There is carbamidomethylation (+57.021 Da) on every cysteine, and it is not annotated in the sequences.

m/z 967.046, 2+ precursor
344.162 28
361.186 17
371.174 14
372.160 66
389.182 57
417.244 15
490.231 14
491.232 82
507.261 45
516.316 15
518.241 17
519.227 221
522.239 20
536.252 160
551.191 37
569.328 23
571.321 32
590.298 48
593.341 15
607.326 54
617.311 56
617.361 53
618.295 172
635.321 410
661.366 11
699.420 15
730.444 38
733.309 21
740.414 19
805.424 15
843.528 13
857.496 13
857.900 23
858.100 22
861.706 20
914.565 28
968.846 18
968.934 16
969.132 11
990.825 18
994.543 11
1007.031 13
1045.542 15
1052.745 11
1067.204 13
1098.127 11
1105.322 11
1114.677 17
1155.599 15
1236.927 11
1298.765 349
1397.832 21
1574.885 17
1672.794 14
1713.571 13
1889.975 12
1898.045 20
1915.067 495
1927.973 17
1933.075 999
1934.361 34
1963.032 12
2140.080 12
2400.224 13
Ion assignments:
417.24	y3
516.32	y4
617.36	y5
730.44	y6
843.53	y7
914.57	y8
1114.68	y10
1298.77	y12
1397.83	y13
699.42	y13²⁺
389.18	b3
536.25	b4
635.32	b5
371.17	b3-H2O
372.16	b3-NH3
518.24	b4-H2O
519.23	b4-NH3
571.32	b5-CH4SO
617.31	b5-H2O
618.30	b5-NH3
361.19	a3
607.33	a5
1933.08	prec
507.26	int. M[Oxidation]IFV
569.33	int. PSSIAL
Candidates, best first:
1) QM[Oxidation]IFVPSSIALLTVLER (firm, 99%)
Modified residues: oxidation on M2; Calculated mass: 1932.0754 Da; Matched intensity: 70%; Source protein: Estradiol 17-beta-dehydrogenase 11 (Hsd17b11, Q9EQ06); Observed mass: 1932.077 Da; Residues the ladder does not order: Q1-I3, P6-S7, S8-I9, L15-R17

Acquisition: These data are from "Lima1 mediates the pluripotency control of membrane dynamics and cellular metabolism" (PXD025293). The sample under study is from Mus musculus. Recorded for this sample: treatment: proximity-dependent biotinylation of Lima1 interactors; extract: anti-biotin antibody enrichment of biotinylated peptides. Enzyme: trypsin. Measured on timsTOF Pro. The peak lists were processed by MaxQuant, which moves fragments of known charge to their 1+ m/z.